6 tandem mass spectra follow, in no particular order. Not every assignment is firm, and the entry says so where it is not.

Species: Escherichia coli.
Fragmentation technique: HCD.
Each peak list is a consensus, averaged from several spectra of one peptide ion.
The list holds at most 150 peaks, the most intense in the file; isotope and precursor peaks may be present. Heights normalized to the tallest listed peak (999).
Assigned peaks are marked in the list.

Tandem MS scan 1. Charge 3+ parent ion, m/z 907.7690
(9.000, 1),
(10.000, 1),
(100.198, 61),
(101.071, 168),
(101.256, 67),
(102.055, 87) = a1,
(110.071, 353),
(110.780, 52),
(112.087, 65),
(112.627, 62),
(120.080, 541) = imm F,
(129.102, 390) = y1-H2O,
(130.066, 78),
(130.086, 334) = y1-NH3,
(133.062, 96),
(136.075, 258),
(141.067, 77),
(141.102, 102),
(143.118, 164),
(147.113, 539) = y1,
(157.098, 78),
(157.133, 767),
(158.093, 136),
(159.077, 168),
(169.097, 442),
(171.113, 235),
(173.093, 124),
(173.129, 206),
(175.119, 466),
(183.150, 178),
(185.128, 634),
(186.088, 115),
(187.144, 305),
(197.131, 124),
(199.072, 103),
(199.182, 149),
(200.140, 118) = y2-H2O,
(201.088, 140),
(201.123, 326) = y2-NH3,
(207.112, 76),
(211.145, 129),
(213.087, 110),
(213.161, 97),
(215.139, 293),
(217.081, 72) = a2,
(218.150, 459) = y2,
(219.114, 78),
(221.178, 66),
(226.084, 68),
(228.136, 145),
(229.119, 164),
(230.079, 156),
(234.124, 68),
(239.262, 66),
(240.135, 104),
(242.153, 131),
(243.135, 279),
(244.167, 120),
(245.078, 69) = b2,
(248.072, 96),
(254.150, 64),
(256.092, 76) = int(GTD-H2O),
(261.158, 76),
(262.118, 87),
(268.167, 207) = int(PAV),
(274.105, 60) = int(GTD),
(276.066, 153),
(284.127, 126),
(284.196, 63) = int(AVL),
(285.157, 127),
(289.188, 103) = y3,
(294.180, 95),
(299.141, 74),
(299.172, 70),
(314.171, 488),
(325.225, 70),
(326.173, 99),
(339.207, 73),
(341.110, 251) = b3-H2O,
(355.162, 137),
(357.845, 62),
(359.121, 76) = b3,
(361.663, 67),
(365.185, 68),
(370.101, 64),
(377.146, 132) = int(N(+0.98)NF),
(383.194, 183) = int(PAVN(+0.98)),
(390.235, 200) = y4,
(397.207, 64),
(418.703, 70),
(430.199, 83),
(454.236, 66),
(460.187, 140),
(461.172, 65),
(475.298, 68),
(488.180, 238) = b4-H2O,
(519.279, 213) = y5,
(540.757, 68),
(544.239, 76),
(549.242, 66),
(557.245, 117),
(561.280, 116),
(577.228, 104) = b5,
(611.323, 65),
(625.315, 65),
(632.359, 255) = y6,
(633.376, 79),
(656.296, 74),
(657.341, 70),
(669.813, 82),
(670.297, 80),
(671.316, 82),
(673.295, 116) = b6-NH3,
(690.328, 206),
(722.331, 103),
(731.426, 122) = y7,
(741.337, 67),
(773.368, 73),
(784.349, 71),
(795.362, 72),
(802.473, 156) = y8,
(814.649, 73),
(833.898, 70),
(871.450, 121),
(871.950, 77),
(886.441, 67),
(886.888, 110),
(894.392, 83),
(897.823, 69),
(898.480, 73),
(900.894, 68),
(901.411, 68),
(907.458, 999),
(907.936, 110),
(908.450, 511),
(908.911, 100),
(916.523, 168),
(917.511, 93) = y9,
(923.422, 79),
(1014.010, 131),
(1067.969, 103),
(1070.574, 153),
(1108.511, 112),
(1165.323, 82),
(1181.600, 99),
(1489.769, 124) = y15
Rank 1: EN(+0.98)NFALPAVN(+0.98)C(+57.02)VGTDSIN(+0.98)AVLETAAK
How sure: about even, 50%
Alternative assignments: ENN(+0.98)FALPAVN(+0.98)C(+57.02)VGTDSIN(+0.98)AVLETAAK [about even, 45%]
The peaks do not settle the modification site.

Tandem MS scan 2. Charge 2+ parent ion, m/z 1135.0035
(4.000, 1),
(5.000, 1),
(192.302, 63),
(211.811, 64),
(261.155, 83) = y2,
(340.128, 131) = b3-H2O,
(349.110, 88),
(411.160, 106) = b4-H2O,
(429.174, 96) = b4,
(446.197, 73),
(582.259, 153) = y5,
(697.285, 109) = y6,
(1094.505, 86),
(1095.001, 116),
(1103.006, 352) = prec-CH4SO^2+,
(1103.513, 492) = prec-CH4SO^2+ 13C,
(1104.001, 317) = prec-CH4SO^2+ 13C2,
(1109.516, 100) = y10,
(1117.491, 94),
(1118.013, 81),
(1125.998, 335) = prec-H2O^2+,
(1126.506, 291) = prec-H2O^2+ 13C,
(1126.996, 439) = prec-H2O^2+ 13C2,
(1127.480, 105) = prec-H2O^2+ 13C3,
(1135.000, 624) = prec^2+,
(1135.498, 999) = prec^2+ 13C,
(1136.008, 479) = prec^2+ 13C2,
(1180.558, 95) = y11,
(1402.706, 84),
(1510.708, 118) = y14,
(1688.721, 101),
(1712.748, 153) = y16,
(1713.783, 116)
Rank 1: ENNAQTTNESAGQKVDSSM(+15.99)NK
How sure: highly likely, 90%

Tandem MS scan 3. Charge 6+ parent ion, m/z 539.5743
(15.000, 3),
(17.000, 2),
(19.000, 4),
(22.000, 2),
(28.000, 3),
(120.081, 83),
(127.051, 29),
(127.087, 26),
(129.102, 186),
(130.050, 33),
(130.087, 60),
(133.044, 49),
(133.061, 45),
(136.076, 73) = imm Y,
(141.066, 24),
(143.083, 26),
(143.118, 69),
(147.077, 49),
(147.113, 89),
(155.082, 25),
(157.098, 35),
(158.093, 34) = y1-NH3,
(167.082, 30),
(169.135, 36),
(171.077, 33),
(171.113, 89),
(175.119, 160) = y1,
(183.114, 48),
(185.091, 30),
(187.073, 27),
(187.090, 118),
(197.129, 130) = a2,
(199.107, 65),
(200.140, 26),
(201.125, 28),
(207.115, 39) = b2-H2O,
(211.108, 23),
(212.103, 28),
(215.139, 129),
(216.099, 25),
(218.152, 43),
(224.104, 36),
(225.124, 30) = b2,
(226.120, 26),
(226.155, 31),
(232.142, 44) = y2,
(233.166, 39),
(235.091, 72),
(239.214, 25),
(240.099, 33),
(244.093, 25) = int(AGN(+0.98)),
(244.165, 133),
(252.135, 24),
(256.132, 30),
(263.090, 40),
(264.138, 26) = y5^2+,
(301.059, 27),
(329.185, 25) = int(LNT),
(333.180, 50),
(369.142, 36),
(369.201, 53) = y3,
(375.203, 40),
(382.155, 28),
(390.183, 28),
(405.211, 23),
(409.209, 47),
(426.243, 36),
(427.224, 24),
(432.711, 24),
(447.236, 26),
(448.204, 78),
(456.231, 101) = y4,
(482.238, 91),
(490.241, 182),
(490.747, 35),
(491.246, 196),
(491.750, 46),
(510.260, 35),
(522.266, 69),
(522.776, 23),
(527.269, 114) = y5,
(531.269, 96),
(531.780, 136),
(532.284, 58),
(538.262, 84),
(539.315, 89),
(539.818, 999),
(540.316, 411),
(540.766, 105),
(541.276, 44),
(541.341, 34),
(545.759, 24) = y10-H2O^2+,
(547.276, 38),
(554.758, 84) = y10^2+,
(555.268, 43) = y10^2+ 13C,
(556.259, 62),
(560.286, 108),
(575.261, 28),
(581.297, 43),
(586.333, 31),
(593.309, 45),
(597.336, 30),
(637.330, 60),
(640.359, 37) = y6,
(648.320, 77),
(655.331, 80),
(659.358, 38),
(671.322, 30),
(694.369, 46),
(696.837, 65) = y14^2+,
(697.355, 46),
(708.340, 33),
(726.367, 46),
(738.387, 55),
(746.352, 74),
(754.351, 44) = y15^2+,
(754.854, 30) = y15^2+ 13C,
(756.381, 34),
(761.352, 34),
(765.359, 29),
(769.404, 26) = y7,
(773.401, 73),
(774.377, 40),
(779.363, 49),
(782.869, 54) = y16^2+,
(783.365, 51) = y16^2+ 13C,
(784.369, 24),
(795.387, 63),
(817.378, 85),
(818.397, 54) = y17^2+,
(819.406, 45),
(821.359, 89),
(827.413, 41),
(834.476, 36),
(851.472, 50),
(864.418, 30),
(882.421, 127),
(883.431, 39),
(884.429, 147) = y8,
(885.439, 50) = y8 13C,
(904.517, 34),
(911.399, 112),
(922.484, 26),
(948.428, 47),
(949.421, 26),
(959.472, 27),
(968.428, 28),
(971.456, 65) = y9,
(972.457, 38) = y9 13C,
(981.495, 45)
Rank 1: E(-18.01)ILNTDSM(+15.99)HYHGSNAGN(+0.98)GGAVHSDEIASHGR
How sure: highly likely, 90%

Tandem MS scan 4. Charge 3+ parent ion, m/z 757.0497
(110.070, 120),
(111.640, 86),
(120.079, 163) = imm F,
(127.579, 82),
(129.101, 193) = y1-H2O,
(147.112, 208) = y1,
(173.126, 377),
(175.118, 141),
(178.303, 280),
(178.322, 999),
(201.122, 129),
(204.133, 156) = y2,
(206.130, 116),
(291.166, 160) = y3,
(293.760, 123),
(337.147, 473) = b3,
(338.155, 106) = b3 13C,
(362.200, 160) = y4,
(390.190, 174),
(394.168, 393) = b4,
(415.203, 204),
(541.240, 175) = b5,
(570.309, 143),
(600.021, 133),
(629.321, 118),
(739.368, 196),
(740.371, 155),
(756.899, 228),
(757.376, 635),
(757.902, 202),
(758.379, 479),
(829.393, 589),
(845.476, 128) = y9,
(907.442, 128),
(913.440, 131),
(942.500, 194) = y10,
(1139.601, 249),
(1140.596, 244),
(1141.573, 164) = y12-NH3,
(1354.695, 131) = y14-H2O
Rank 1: E(-18.01)PQGFVADATIN(+0.98)TPN(+0.98)GVLVASGK
How sure: highly likely, 90%

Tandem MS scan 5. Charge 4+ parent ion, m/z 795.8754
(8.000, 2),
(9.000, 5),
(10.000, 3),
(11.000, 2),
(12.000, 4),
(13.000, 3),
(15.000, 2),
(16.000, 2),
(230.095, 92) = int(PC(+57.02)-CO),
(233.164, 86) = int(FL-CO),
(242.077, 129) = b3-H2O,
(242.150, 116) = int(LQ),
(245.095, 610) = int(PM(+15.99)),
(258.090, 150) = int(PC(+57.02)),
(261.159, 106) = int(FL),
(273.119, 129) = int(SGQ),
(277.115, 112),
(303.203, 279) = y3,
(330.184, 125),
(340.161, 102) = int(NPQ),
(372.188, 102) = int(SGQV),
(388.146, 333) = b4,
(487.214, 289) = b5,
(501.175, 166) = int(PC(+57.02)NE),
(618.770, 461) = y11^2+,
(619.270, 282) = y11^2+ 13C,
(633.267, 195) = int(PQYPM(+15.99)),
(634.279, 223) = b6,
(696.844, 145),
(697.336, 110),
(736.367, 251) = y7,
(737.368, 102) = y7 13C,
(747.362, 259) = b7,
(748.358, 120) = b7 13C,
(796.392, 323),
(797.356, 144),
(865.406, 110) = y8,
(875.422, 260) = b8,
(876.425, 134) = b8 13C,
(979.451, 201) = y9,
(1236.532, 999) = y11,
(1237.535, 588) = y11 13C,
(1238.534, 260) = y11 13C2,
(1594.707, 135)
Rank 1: DSGQVFLQPLNPQYPM(+15.99)IPC(+57.02)NESC(+57.02)SVVGK
How sure: highly likely, 90%

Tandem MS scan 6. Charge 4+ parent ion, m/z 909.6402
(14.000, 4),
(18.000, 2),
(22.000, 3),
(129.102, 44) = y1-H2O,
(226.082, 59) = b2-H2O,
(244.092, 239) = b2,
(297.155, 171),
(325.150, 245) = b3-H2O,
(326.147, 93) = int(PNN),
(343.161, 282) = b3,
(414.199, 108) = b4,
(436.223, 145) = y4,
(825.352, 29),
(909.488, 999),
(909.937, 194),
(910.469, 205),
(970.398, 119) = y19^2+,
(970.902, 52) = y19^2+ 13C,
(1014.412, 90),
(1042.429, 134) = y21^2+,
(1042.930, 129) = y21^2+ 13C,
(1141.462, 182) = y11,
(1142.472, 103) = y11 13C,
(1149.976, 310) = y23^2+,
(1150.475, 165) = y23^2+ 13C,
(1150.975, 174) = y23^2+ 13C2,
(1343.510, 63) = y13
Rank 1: ENVAPNNVDNNGVNTGSGGTMLHSDGSSMNNDGMTK
How sure: highly likely, 90%